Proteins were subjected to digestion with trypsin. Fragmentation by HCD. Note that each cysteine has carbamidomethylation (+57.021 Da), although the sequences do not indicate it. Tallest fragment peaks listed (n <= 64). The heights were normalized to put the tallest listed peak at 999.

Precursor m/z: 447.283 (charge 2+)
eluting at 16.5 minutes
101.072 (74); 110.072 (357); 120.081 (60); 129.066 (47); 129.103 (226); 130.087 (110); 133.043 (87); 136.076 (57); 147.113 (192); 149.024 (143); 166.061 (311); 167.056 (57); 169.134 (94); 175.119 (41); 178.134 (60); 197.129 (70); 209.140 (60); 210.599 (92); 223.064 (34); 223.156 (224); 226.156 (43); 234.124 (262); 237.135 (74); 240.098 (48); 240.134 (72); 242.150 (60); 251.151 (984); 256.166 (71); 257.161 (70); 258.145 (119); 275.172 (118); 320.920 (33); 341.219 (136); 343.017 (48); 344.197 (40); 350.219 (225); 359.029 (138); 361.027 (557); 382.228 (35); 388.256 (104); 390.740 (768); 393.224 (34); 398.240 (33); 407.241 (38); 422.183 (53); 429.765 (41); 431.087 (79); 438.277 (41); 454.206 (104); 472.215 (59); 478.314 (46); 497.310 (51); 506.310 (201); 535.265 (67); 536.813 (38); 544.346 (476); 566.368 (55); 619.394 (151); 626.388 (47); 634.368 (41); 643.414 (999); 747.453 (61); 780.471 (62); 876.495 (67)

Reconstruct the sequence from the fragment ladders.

Charge 2+ and m/z 447.283 put the neutral mass of the precursor at 892.551 Da.

y ions in order from the C-terminus, measured from water plus a proton (19.018):
y1 147.113: +128.095 = K
y2 275.172: +128.059 = Q
y3 388.256: +113.084 = L/I
y? 544.346: +156.090 = a gap consistent with R, or G + V
y? 643.414: +99.068 = V
y? 780.471: +137.057 = H
Subtracting the last y ion from MH+: 113.09 = L/I

b ions in order from the N-terminus, measured from a proton (1.007):
b2 251.151: +250.144 = a gap consistent with H + L/I
b3 350.219: +99.068 = V
b4 407.241: +57.022 = G
b5 506.310: +99.069 = V
b6 619.394: +113.084 = L/I
b7 747.453: +128.059 = Q
Step from the final b ion to the whole peptide (MH+ - H2O): 128.10 = K

Record: peptide LHVGVLQK, matched; mass 892.549 Da, calculated. These steps cannot tell L from I.

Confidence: 0.99
Peaks accounted for: {"y6": 643.414, "b2": 251.151, "y7²⁺": 390.740, "y5": 544.346, "imm(H)": 110.072, "y1-H2O": 129.103, "b3": 350.219, "a2": 223.156, "b5": 506.310, "y1": 147.113, "b6": 619.394, "int VLQ": 341.219, "y2-NH3": 258.145, "y2": 275.172, "y1-NH3": 130.087, "y3": 388.256, "imm(Q)": 101.072, "int HV": 237.135, "int VGV": 256.166, "y2-H2O": 257.161, "y7": 780.471, "b7": 747.453, "int HV-CO": 209.140, "int LQ": 242.150, "y6-NH3": 626.388, "a5": 478.314, "precursor-H2O²⁺": 438.277, "b4": 407.241, "y7-NH3²⁺": 382.228, "int HVGV": 393.224, "int GVLQ": 398.240}